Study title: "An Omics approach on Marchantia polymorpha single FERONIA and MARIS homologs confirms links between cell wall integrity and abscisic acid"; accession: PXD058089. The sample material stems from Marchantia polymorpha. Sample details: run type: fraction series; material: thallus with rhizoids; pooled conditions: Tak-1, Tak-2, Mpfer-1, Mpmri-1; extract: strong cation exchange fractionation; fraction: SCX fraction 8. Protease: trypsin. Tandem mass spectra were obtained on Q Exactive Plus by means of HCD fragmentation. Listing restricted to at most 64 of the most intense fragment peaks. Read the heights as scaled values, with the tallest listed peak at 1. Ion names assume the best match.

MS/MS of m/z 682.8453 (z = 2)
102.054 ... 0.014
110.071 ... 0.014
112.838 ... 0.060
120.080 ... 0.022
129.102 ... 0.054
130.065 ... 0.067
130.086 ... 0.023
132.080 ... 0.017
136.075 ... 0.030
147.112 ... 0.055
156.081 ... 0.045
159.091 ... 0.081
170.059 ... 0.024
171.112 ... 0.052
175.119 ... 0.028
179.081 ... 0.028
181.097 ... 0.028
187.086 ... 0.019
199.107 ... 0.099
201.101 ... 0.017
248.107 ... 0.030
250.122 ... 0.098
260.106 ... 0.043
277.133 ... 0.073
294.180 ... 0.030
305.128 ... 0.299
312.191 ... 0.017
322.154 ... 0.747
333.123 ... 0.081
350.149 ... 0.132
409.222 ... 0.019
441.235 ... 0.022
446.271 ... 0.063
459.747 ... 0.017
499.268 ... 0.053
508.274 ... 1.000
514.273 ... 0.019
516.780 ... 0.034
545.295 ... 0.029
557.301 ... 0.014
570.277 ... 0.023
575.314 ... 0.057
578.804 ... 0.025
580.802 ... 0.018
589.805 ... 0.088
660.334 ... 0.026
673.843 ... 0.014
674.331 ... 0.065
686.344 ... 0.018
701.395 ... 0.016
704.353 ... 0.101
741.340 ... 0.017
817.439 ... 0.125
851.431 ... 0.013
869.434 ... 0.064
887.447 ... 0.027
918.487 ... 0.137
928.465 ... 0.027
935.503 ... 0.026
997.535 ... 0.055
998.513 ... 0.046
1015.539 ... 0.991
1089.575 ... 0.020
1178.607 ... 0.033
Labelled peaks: 147.112 (y1 +K) | 446.271 (y4 +GNK) | 575.314 (y5 +E) | 704.353 (y6 +E) | 817.439 (y7 +I) | 409.222 (y7²⁺) | 918.487 (y8 +T) | 459.747 (y8²⁺) | 1015.539 (y9 +P) | 508.274 (y9²⁺) | 1178.607 (y10 +Y) | 589.805 (y10²⁺) | 350.149 (b2 +WY) | 129.102 (y1-H2O) | 130.086 (y1-NH3) | 557.301 (y5-H2O) | 686.344 (y6-H2O) | 997.535 (y9-H2O) | 998.513 (y9-NH3) | 499.268 (y9-H2O²⁺) | 580.802 (y10-H2O²⁺) | 322.154 (a2) | 673.843 (parent-H2O²⁺) | 674.331 (parent-NH3²⁺) | 171.112 (int PT-CO) | 181.097 (int PT-H2O) | 199.107 (int PT) | 294.180 (int PTI-H2O) | 312.191 (int PTI) | 441.235 (int PTIE) | 570.277 (int PTIEE) | 102.054 (imm. E) | 136.075 (imm. Y) | 159.091 (imm. W)
Possible identities:
- WYPTIEEGNKK (confidence 0.99)
Molecular formula: C63H93N15O19; Precursor mass error: -0.9 ppm; Bond coverage: 8 of 10; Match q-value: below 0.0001; Taxon: Marchantia polymorpha; Precursor neutral mass: 1363.676 Da; Order not fixed by the main ion series: G8-K10